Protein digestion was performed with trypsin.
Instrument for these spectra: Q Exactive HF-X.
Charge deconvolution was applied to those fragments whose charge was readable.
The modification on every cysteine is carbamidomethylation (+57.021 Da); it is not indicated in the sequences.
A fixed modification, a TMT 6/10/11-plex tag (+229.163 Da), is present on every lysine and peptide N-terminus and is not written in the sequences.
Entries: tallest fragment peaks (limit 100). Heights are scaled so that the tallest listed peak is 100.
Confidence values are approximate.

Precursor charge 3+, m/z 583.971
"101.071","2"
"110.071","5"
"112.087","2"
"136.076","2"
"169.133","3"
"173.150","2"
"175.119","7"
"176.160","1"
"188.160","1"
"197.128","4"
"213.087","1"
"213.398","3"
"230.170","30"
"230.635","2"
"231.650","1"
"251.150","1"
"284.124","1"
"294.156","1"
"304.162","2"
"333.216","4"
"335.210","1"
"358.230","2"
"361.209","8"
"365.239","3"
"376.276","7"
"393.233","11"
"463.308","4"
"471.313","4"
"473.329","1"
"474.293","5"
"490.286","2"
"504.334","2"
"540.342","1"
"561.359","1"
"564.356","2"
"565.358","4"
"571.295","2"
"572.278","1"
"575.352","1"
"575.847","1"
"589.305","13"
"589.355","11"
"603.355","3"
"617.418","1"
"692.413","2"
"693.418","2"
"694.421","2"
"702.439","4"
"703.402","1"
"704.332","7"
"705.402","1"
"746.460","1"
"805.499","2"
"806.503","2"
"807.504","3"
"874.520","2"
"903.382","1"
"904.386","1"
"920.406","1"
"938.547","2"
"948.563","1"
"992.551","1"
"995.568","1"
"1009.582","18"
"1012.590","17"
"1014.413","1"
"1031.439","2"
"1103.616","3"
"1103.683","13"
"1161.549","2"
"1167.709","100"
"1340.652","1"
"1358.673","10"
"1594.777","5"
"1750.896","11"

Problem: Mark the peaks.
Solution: [(175.12, "y1+ +R"), (304.16, "y2+ +E"), (230.64, "y3++ +R"), (589.31, "y4+ +E"), (704.33, "y5+ +D"), (920.41, "y7+ +TD"), (1161.55, "y9+ +IQ"), (393.23, "b1+ +Y"), (490.29, "b2+ +P"), (589.36, "b3+ +V"), (702.44, "b4+ +I"), (571.30, "y4-H2O+"), (572.28, "y4-NH3+"), (903.38, "y7-NH3+"), (1031.44, "y8-NH3+"), (1340.65, "y11-NH3+"), (365.24, "a1+"), (561.36, "a3+"), (101.07, "imm. Q"), (112.09, "imm. R-NH3"), (136.08, "imm. Y"), (230.17, "cleaved tag"), (904.39, "y7-NH3+ iso1")]

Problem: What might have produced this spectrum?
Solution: YPVIQTDDERER
Match confidence: secure

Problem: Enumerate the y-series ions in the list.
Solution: y1, y2, y3, y4, y5, y7 and y9.

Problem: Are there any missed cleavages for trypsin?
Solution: 1 altogether: after R10.